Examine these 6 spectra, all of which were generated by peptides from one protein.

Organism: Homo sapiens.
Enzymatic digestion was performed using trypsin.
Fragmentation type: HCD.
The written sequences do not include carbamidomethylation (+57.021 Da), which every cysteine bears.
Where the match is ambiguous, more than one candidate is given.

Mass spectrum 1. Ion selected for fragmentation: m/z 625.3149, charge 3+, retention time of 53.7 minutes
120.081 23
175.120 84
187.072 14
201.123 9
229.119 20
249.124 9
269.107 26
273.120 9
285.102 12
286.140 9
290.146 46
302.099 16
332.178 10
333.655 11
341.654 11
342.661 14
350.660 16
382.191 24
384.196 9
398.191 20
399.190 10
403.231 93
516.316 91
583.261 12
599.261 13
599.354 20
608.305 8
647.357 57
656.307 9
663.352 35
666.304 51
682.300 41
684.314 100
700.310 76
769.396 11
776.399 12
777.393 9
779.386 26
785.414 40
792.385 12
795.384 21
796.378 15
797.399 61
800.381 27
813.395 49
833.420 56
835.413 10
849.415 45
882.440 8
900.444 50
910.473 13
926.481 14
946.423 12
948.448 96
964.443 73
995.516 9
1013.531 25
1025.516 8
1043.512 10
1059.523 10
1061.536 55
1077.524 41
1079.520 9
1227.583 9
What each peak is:
y1: 175.12
internal-GE: 187.07
internal-LS: 201.12
internal-LD: 229.12
y2-NH3: 273.12
b2: 285.10
internal-LDG: 286.14
y2: 290.15
internal-DGE: 302.10
b6-H2O(2+): 341.65
b6(2+): 350.66
b3: 398.19
y3: 403.23
y4: 516.32
b5: 599.26
y5: 647.36
b6-H2O: 682.30
b6: 700.31
y6: 776.40
b7-H2O: 795.38
b7: 813.40
y7: 833.42
b8: 926.48
y8: 948.45
y9-H2O: 1043.51
y9: 1061.54
Suggested sequence: M[Oxidation]HLSNTLLDGEMIIDR [98%]

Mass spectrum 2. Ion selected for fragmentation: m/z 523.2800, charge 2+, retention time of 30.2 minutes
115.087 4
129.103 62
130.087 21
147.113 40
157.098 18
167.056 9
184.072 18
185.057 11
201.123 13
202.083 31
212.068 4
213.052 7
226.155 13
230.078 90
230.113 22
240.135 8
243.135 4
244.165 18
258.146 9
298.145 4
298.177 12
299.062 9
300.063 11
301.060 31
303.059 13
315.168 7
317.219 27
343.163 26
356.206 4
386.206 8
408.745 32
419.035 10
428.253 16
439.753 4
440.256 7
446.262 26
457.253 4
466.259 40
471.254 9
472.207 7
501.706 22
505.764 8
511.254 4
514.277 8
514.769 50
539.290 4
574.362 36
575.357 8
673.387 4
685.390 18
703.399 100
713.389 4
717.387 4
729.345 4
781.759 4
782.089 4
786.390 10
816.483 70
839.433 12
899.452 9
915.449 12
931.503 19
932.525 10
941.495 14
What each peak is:
y1-H2O: 129.10
y1-NH3: 130.09
y1: 147.11
a2: 202.08
b2-H2O: 212.07
b2-NH3: 213.05
b2: 230.08
internal-EK-H2O: 240.14
internal-IE: 243.14
internal-EK: 258.15
a3: 315.17
y3: 317.22
b3: 343.16
y7(2+): 408.75
y4-H2O: 428.25
y4: 446.26
y8-H2O(2+): 457.25
y8(2+): 466.26
b4: 472.21
parent-H2O(2+): 514.28
parent-NH3(2+): 514.77
y5: 574.36
y6-H2O: 685.39
y6: 703.40
b6: 729.35
y7: 816.48
b8: 899.45
y8: 931.50
Suggested sequence: NDIEKEGIK [99%]

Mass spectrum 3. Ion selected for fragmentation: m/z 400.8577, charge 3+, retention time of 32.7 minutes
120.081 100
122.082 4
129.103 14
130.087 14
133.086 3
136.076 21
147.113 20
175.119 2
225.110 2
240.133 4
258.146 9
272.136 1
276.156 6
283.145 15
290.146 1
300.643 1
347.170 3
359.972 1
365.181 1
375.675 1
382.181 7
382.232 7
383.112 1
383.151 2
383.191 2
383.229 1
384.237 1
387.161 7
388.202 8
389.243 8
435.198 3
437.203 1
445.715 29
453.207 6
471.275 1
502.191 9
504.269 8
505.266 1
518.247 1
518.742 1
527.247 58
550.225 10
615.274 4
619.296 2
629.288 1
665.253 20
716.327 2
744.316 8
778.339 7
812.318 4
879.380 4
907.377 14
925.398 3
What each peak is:
immonium F: 120.08
y1-H2O: 129.10
y1-NH3: 130.09
immonium Y: 136.08
y1: 147.11
y2-H2O: 258.15
internal-DR: 272.14
y2: 276.16
a2: 283.15
internal-DRN[Deamidated]: 387.16
y6(2+): 388.20
y3: 389.24
internal-YDR: 435.20
y7-NH3(2+): 437.20
y7(2+): 445.72
internal-DRN[Deamidated]D: 502.19
y4: 504.27
y8-H2O(2+): 518.25
y8(2+): 527.25
internal-YDRN[Deamidated]: 550.23
y5: 619.30
b6: 812.32
b7: 925.40
Suggested sequence: FYDRN[Deamidated]DIEK [99%]

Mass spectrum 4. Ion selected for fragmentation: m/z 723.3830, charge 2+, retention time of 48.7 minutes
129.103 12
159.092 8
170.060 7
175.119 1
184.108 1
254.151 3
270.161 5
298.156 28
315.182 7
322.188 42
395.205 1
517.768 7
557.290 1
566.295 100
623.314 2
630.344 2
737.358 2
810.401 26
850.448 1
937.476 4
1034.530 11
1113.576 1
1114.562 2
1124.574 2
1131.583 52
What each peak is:
immonium W: 159.09
y1: 175.12
b2-NH3: 298.16
b2: 315.18
y2: 322.19
b3-NH3: 395.21
y9(2+): 517.77
y10-H2O(2+): 557.29
y10(2+): 566.30
y5: 623.31
y11(2+): 630.34
y6: 737.36
y7: 850.45
y8: 937.48
y9: 1034.53
y10-H2O: 1113.58
y10-NH3: 1114.56
b10: 1124.57
y10: 1131.58
Suggested sequence: WKPPSLNSVDFR [99%]

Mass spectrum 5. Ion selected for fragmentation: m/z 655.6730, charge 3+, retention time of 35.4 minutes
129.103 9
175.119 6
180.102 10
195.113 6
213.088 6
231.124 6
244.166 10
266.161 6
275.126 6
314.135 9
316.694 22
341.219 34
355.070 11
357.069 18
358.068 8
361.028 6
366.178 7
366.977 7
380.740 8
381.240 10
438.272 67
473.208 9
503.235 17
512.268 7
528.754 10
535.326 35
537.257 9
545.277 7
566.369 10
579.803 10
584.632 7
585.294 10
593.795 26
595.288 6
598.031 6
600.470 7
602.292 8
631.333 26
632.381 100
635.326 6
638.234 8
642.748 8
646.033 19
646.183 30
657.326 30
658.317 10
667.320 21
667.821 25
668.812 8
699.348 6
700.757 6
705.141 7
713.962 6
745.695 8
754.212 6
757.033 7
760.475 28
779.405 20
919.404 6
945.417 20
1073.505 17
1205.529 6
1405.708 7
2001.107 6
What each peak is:
y1-H2O: 129.10
internal-PP: 195.11
internal-DP: 213.09
y2: 244.17
b2: 266.16
internal-HH: 275.13
internal-PDT: 314.14
y6(2+): 316.69
y3: 341.22
internal-HLD: 366.18
y4: 438.27
internal-HHLD: 503.24
y5: 535.33
b9(2+): 537.26
b10(2+): 593.80
b5: 631.33
y6: 632.38
b11-H2O(2+): 658.32
b11(2+): 667.32
b11(2+) M+1: 667.82
b9: 1073.51
Suggested sequence: KHHLDPDTELM[Oxidation]PPPPPK [99%]

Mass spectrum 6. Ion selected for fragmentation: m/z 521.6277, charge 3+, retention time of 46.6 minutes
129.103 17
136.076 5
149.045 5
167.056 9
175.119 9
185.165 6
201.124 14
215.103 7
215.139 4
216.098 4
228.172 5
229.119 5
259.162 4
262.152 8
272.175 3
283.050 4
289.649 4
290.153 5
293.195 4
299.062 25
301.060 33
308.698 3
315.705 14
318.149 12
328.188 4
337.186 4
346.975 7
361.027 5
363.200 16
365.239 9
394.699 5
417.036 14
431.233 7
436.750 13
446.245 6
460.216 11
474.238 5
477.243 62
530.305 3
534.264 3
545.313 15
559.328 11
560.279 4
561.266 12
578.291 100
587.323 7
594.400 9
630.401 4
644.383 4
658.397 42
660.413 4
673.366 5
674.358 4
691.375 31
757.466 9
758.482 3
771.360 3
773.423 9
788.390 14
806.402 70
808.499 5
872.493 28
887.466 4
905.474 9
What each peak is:
y1: 175.12
internal-DL-CO: 201.12
internal-VD: 215.10
internal-LT: 215.14
internal-TN: 216.10
b2: 228.17
internal-DL: 229.12
y2: 262.15
y5(2+): 289.65
internal-M[Oxidation]GL: 318.15
internal-LVD: 328.19
y6-H2O(2+): 337.19
y3: 363.20
y7-H2O(2+): 394.70
internal-M[Oxidation]GLL: 431.23
b8(2+): 436.75
internal-KM[Oxidation]GL: 446.25
y4-NH3: 460.22
y4: 477.24
b5: 545.31
y5-H2O: 560.28
y5-NH3: 561.27
y5: 578.29
b6-CH4SO: 594.40
a6: 630.40
b6: 658.40
y6-H2O: 673.37
y6: 691.38
b7: 757.47
y7-H2O: 788.39
y7: 806.40
b8-CH4SO: 808.50
b8: 872.49
y8-H2O: 887.47
y8: 905.47
Suggested sequence: VKM[Oxidation]GLLVDLTNTSR [99%]

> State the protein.
mRNA-capping enzyme (RNGTT, O60942).

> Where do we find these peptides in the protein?
VKMGLLVDLTNTSR (59-72), FYDRNDIEK (73-81), NDIEKEGIK (77-85), MHLSNTLLDGEMIIDR (335-350), WKPPSLNSVDFR (459-470), KHHLDPDTELMPPPPPK (575-591).

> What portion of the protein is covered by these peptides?
Sequence coverage: 72/597 residues, 12%.